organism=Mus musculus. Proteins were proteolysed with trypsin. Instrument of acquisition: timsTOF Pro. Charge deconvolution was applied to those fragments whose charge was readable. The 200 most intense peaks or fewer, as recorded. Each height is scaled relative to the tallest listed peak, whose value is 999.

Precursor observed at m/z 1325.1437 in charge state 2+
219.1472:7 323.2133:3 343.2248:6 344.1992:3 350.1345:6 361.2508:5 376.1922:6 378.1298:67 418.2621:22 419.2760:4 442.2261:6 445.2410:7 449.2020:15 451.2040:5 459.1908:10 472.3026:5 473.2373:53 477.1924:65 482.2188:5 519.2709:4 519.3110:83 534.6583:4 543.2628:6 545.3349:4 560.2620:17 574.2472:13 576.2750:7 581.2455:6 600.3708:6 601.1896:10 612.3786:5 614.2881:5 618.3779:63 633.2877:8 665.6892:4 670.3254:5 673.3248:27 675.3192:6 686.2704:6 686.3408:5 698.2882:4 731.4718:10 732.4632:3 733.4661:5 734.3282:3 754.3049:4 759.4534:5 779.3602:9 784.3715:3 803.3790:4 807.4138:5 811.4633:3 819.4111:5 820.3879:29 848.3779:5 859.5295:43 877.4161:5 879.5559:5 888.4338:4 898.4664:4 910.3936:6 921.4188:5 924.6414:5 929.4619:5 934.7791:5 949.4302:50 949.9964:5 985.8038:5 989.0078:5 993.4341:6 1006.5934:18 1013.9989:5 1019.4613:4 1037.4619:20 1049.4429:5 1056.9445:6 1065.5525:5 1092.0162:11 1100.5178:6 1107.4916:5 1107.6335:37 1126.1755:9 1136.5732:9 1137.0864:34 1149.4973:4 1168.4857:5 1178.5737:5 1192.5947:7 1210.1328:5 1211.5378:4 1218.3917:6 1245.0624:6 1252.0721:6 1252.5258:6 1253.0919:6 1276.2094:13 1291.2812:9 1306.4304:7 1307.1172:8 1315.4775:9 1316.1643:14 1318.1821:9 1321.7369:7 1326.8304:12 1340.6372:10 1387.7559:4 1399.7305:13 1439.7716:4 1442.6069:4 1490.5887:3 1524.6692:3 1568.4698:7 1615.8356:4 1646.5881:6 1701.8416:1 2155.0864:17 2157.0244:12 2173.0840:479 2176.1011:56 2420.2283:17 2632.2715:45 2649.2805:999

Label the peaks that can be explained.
[(344.1992, "int FVP"), (350.1345, "a3"), (361.2508, "y3"), (378.1298, "b3"), (418.2621, "y4"), (449.2020, "a4"), (459.1908, "b4-H2O"), (473.2373, "int PVFE"), (477.1924, "b4"), (519.3110, "y5"), (574.2472, "b5"), (600.3708, "y6-H2O"), (618.3779, "y6"), (673.3248, "b6"), (731.4718, "y7"), (807.4138, "y15++"), (820.3879, "b7"), (859.5295, "y8"), (949.4302, "b8"), (1006.5934, "y9"), (1107.6335, "y10"), (1136.5732, "y21++"), (1210.1328, "y22++"), (1439.7716, "y13"), (2155.0864, "y20-H2O"), (2173.0840, "y20"), (2649.2805, "precursor")]

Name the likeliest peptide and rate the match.
N(+0.98)DFVPVFESSSNSMTFQIVTGLTK (0.95)

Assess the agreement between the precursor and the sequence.
Calculated m/z 1325.1413 implies an error of +1.8 ppm.

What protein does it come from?
CUB and zona pellucida-like domain-containing protein 1 (Cuzd1, P70412), residues 110 to 133.